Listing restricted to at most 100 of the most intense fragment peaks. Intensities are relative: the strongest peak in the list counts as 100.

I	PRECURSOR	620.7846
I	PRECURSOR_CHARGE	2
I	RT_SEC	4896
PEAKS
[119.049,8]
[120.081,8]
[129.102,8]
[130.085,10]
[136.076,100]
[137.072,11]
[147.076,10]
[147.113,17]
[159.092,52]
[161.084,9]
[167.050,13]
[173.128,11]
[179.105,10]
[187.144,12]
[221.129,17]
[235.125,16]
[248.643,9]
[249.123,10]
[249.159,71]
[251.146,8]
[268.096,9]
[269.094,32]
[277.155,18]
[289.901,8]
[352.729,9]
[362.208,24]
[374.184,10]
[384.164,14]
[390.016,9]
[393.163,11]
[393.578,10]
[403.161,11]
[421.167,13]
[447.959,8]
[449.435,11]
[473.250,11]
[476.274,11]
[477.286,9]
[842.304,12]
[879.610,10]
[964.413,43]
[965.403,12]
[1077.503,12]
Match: YLEDDESLEK
Match probability: 99%
Molecular formula: C53H81N11O23 | Calculated mass: 1239.5507 Da | Precursor error: +3.2 ppm | Matched intensity: 41% | Bonds covered: 5 of 9 | Protein's organism: Physcomitrium patens | Residues the ladder does not order: E3-E6, S7-L8
Peak annotations: 129.102 = y1-H2O, 130.085 = y1-NH3, 136.076 = immonium Y, 147.113 = y1, 249.159 = a2, 277.155 = b2, 476.274 = y4, 964.413 = y8, 965.403 = b8, 1077.503 = y9

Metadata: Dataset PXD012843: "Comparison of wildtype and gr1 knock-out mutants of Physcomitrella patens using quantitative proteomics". organism=Physcomitrium patens. Experimental condition: material: protonema; treatment: high light; time: 1 h; mixed genotypes: wild type background (plastid roGFP2 sensor line) and gr1 knockout. Digestion protease: trypsin. The peptide ions were fragmented by HCD; the mass spectrometer was Q Exactive.